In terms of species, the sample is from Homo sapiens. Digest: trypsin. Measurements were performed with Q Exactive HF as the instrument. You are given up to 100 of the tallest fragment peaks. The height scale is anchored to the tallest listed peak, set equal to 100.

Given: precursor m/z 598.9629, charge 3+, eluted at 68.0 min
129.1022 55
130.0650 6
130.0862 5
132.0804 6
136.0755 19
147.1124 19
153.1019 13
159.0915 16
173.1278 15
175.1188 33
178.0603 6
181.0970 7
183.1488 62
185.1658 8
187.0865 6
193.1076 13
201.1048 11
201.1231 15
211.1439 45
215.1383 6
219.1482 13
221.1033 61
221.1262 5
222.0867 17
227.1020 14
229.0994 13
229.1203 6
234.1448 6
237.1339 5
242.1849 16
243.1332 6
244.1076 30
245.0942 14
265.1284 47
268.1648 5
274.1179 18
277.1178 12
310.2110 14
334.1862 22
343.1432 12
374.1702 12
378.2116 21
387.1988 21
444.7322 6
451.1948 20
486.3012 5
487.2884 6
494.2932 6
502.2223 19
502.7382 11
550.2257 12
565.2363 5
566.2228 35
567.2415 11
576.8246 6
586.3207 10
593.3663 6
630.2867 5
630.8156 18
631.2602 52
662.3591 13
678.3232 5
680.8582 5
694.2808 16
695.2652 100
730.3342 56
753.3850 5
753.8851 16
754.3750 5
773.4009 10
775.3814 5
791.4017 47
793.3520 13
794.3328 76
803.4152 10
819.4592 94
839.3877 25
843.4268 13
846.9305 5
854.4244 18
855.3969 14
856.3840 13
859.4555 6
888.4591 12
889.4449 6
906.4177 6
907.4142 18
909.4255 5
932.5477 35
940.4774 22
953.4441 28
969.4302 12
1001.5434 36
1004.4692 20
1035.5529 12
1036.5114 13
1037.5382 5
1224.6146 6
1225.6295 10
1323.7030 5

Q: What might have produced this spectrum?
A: LKSWFEPLVEDM(ox)Q(deam)R, 99%

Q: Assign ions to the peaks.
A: 175.1188 = y(1), 451.1948 = y(3), 566.2228 = y(4), 695.2652 = y(5), 794.3328 = y(6), 907.4142 = y(7), 1004.4692 = y(8), 502.7382 = y(8)^2, 242.1849 = b(2), 662.3591 = b(5), 791.4017 = b(6), 888.4591 = b(7), 444.7322 = b(7)^2, 1001.5434 = b(8), 502.2223 = y(4)-CH4SO, 730.3342 = y(6)-CH4SO, 940.4774 = y(8)-CH4SO, 773.4009 = b(6)-H2O, 387.1988 = b(6)-H2O^2, 310.2110 = PLV internal, 374.1702 = FEP internal, 550.2257 = SWFE internal, 159.0915 = W immonium

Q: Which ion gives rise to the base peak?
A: Identity of m/z 695.2652: y(5) - the last 5 residues (EDMQR), charge 1+.